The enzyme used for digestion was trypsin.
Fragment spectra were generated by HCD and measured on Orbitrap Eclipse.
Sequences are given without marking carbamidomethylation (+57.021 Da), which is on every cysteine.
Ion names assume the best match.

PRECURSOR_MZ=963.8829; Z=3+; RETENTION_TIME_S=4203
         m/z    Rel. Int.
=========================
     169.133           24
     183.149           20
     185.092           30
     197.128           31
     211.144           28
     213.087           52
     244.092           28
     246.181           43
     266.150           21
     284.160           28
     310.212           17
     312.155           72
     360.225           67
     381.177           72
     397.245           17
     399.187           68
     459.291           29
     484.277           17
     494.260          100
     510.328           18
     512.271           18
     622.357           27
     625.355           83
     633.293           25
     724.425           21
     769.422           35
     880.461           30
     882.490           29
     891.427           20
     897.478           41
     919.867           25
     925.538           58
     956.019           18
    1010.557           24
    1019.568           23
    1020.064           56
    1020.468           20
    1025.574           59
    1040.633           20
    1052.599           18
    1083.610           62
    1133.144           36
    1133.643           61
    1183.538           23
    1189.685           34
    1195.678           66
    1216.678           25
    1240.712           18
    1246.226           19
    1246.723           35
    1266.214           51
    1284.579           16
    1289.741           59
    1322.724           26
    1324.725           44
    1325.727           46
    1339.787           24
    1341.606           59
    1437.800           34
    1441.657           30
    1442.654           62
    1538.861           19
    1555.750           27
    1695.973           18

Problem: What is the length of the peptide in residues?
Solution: It contains 25 residues.

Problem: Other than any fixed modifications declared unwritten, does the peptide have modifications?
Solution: Nope.

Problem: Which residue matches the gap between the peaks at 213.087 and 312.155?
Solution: The residue matching the gap of 99.068 is valine (V), residue mass 99.068.

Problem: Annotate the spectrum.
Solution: 246.181 (y2 +VK), 360.225 (y3 +N), 459.291 (y4 +V), 622.357 (y5 +Y), 769.422 (y6 +F), 897.478 (y7 +Q), 1025.574 (y8 +K), 1195.678 (y10 +GI), 1324.725 (y11 +E), 1437.800 (y12 +L), 1538.861 (y13 +T), 1019.568 (y17^2+), 1083.610 (y18^2+ +K), 1133.144 (y19^2+ +V), 1189.685 (y20^2+ +L), 1246.226 (y21^2+ +I), 1289.741 (y22^2+ +S), 925.538 (y24^3+ +PV), 213.087 (b2 +DP), 312.155 (b3 +V), 399.187 (b4 +S), 512.271 (b5 +I), 625.355 (b6 +L), 724.425 (b7 +V), 1322.724 (b23^2+), 880.461 (y7-NH3), 882.490 (y15-NH3^2+), 1010.557 (y17-H2O^2+), 381.177 (b4-H2O), 494.260 (b5-H2O), 1052.599 (b19-NH3^2+), 185.092 (a2), 284.160 (a3), 484.277 (a5), 169.133 (PV-CO internal), 197.128 (PV internal), 397.245 (PVSI internal), 510.328 (PVSIL internal), 1133.643 (y19^2+ iso1), 1246.723 (y21^2+ iso1), 1325.727 (y11 iso1)

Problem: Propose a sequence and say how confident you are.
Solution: DPVSILVKKEELTLEGIKQFYVNVK (prob. 0.99)